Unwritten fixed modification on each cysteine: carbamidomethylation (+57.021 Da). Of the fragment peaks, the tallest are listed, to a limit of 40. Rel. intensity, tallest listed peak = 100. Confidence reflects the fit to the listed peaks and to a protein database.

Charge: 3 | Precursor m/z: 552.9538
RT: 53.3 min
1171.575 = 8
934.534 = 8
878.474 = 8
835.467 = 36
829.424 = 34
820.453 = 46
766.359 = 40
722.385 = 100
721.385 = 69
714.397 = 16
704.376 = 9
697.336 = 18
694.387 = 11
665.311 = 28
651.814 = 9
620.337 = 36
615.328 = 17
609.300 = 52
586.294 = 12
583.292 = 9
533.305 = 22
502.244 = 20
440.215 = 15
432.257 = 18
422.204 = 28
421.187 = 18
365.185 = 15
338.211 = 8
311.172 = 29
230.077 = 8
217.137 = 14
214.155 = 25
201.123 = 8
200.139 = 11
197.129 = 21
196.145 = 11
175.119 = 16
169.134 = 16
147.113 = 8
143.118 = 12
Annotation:
147.113  y1
214.155  a2
338.211  b3-NH3
365.185  y3
502.244  y4
583.292  b5-H2O
586.294  y10²⁺
615.328  y5
651.814  y11²⁺
697.336  b6-H2O
714.397  y6
829.424  y7
1171.575  y10
First choice: QILMDNLDVLHSMK - 0.99
PTMs: none; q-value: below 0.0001; Protein's organism: Photorhabdus laumondii
Probable co-eluting peptide: HGVSLDIIVTSTGLSR [z=3] - y1 175.119, y4 432.257, y5 533.305, b6 609.300, y6 620.337, y7 721.385, b7 722.385, y8 820.453, b8 835.467, b9 934.534

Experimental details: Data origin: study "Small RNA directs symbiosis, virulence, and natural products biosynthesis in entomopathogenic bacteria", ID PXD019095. The sample derives from Photorhabdus laumondii. Peptides were generated by digestion with trypsin. Data acquired on Q Exactive.